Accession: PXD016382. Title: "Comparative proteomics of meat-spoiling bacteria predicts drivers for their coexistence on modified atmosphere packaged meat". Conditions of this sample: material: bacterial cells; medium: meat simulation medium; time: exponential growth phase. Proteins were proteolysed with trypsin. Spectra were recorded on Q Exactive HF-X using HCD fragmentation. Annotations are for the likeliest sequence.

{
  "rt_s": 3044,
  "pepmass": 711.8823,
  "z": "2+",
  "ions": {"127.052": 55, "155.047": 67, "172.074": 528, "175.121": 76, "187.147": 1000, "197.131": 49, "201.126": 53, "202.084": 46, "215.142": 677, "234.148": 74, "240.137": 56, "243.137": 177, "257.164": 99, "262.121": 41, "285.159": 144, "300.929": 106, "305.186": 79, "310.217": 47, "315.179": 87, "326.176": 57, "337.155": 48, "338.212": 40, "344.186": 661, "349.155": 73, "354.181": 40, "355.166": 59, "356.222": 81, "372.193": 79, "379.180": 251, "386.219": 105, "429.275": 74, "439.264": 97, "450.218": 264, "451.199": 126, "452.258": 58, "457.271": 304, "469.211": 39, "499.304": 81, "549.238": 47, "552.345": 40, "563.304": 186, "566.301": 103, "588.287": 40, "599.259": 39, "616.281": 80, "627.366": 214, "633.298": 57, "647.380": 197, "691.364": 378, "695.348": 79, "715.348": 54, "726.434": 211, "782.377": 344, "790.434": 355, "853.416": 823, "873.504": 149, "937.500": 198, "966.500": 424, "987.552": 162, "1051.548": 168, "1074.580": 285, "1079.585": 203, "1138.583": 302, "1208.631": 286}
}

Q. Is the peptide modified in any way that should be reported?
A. None to report.

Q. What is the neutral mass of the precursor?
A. 1421.750 Da, where the mass equals 2 times (m/z − 1.00728).

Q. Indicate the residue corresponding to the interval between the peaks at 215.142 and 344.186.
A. Gap 129.044: glutamate (E), residue mass 129.043.

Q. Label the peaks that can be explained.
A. 234.148 -> y2 +SK | 305.186 -> y3 +A | 452.258 -> y4 +F | 566.301 -> y5 +N | 695.348 -> y6 +E | 782.377 -> y7 +S | 853.416 -> y8 +A | 966.500 -> y9 +I | 1079.585 -> y10 +L | 1208.631 -> y11 +E | 215.142 -> b2 +TI | 344.186 -> b3 +E | 457.271 -> b4 +L | 197.131 -> b2-H2O | 326.176 -> b3-H2O | 439.264 -> b4-H2O | 552.345 -> b5-H2O | 187.147 -> a2 | 429.275 -> a4 | 243.137 -> int IE | 262.121 -> int NF | 338.212 -> int IEL-H2O | 356.222 -> int IEL

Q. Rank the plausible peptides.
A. TIELIASENFASK
ID confidence: probable, 90%
Looks chimeric with: GNISNFVQLAGM[Oxidation]R [z=2] - 172.074 -> b2 | 175.121 -> y1 | 285.159 -> b3 | 372.193 -> b4 | 379.180 -> y3 | 450.218 -> y4 | 563.304 -> y5 | 691.364 -> y6 | 790.434 -> y7 | 937.500 -> y8 | 1051.548 -> y9 | 1138.583 -> y10